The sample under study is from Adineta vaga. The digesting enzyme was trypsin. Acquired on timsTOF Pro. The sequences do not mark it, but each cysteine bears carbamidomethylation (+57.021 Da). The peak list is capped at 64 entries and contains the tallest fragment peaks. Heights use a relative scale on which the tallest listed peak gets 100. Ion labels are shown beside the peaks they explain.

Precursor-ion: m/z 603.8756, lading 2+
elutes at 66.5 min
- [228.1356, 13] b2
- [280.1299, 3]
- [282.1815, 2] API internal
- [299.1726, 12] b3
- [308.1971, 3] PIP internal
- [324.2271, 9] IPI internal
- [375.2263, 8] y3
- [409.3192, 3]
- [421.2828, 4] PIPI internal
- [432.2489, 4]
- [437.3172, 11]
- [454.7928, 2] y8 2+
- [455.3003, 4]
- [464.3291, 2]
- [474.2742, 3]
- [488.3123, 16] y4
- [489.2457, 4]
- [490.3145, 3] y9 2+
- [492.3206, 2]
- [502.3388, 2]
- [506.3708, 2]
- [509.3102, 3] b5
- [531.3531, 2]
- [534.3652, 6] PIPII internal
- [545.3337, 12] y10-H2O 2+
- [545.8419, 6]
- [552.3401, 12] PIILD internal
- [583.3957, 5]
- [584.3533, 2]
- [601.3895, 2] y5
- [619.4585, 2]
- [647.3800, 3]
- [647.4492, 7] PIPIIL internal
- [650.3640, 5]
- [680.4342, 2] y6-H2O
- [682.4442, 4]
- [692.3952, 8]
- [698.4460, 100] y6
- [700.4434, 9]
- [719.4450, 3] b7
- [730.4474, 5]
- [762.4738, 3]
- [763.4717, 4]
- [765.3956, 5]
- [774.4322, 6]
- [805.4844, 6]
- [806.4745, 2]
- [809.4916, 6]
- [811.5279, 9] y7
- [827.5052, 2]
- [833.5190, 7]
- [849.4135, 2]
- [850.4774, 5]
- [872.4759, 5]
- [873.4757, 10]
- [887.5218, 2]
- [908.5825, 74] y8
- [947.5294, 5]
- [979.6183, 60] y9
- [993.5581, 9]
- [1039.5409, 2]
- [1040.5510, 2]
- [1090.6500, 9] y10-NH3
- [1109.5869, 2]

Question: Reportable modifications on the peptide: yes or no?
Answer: No, none.

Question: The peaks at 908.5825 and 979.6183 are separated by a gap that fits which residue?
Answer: A residue mass of 71.0371, that of alanine (A), matches the observed gap of 71.0358.

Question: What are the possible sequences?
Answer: VQAPIPIILDK
How sure: secure, 99%

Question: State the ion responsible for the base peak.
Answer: m/z 698.4460 represents y6, namely the last 6 residues (PIILDK), charge 1+.

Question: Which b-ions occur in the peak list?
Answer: b2, b3, b5 and b7.